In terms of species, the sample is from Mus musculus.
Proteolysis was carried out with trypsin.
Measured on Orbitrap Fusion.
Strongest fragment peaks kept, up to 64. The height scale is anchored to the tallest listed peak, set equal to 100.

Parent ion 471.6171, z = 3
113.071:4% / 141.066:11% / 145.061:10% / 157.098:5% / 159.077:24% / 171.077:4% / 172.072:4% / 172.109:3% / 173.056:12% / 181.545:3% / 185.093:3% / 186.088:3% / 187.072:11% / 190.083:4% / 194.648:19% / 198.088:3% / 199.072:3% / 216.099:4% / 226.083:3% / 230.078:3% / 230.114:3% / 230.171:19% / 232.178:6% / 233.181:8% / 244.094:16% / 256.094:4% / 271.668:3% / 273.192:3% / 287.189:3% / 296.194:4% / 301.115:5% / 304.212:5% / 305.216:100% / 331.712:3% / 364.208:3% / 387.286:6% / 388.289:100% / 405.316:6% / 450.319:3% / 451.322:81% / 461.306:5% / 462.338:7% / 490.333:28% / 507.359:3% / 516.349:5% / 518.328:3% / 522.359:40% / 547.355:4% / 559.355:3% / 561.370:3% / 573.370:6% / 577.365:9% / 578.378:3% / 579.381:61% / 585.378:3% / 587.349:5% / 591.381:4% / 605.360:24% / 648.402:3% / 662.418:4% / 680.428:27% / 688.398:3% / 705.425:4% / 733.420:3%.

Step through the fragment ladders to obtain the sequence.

Precursor at m/z 471.6171 and 3+, hence neutral mass 1411.829 Da.

y series from the C-terminal end, starting value H2O + H+ (19.018):
y1 451.322: +432.304 = K(+304.21)
y2 522.359: +71.037 = A
y3 579.381: +57.022 = G
y4 680.428: +101.047 = T
Difference between MH+ and the last y ion: 732.41 = residues left unassigned

Start at 1.007 (a proton) and follow the b series from the N-terminus:
b? 244.094: +243.087 = a gap consistent with D + Q, or E + N, or G + W
b? 301.115: +57.021 = G
b? 733.420: +432.305 = K(+304.21)

Sequence with mass gaps: <gap 243.087>GK(+304.21)TGAK(+304.21).

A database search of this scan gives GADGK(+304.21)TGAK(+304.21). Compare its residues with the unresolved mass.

GAD accounts for the 243.087 gap (calc. 243.086).
The peptide's calculated mass is 1411.828 Da.

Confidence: 98%
Peak annotations: 451.322: y1 | 522.359: y2 | 579.381: y3 | 680.428: y4 | 585.378: y6²⁺ | 244.094: b3 | 301.115: b4 | 733.420: b5 | 561.370: y3-H2O | 662.418: y4-H2O | 331.712: y4-H2O²⁺ | 226.083: b3-H2O | 216.099: a3 | 705.425: a5 | 230.114: TGA internal | 573.370: GK(+304.21)T-H2O internal | 591.381: GK(+304.21)T internal | 605.360: DGK(+304.21) internal | 648.402: GK(+304.21)TG internal | 305.216: tag ion